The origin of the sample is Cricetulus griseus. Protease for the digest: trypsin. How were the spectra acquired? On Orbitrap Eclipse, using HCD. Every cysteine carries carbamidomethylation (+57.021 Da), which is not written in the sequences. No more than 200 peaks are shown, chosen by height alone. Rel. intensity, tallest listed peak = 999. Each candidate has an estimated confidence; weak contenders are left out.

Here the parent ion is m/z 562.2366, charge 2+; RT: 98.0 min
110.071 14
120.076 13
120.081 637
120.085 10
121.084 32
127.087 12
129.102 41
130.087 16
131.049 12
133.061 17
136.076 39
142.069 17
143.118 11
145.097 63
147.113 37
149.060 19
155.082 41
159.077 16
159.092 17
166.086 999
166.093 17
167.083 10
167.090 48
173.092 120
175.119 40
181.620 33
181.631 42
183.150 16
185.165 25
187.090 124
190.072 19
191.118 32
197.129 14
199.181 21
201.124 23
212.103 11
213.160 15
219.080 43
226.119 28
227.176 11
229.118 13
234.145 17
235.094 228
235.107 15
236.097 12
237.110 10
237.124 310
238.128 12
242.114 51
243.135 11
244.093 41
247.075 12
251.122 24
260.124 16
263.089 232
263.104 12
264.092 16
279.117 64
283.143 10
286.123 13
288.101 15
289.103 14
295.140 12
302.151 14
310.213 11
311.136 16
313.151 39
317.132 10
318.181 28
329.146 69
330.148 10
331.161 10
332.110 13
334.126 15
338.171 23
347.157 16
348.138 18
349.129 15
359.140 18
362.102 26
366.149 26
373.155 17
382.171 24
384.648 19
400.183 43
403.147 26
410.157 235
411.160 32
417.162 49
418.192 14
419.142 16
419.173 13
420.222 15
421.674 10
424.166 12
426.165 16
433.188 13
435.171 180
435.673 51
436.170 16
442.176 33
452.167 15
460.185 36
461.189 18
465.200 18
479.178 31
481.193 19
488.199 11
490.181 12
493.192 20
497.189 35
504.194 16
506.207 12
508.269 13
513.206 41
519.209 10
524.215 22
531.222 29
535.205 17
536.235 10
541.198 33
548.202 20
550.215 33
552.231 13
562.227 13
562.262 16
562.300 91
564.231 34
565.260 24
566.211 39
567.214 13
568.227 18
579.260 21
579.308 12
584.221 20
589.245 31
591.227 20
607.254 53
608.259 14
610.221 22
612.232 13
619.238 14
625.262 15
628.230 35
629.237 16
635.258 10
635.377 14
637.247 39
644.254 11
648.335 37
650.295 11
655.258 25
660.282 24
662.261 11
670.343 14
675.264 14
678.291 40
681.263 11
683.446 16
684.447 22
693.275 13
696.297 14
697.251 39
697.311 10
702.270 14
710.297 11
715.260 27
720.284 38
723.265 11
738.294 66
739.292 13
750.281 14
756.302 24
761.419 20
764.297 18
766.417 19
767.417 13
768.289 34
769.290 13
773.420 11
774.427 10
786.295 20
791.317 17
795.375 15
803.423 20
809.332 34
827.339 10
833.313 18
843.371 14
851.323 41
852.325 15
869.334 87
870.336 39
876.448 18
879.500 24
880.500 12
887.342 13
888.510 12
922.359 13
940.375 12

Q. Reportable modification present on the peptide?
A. Nope.

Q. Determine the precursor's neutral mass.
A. Using (m/z − 1.00728) × 2, the mass is 1122.459 Da.

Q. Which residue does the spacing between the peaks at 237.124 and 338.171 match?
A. Delta = 101.047; match: threonine (T) (residue mass 101.048).

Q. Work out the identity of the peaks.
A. y1 at 166.086, y2 at 237.124, y3 at 338.171, b2 at 263.089, b3 at 410.157, b4 at 541.198, b5 at 628.230, b6 at 715.260, b7 at 786.295, b8 at 887.342, y6-H2O at 565.260, y7-H2O at 696.297, y8-H2O at 843.371, b5-H2O at 610.221, b6-H2O at 697.251, b7-H2O at 768.289, b8-H2O at 869.334, b9-H2O at 940.375, a2 at 235.094, a4 at 513.206, int(AT-CO) at 145.097, int(AT-H2O) at 155.082, int(SA) at 159.077, int(AT) at 173.092, int(MS) at 219.080, int(SAT-H2O) at 242.114, int(MF-CO) at 251.122, int(SAT) at 260.124, int(MF) at 279.117, int(SATA) at 331.161, int(SSAT) at 347.157, int(FMS-H2O) at 348.138, int(FMS) at 366.149, int(MFMS) at 497.189, F immonium at 120.081, F immonium M+1 at 121.084, y1 M+1 at 167.090, a2 M+1 at 236.097, y2 M+1 at 238.128, b2 M+1 at 264.092, b3 M+1 at 411.160, b5 M+1 at 629.237, b7-H2O M+1 at 769.290, b8-H2O M+1 at 870.336

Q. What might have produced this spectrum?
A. MMFMSSATAF
How sure: 0.99
Could also be: -

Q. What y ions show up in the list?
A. y1, y2 and y3.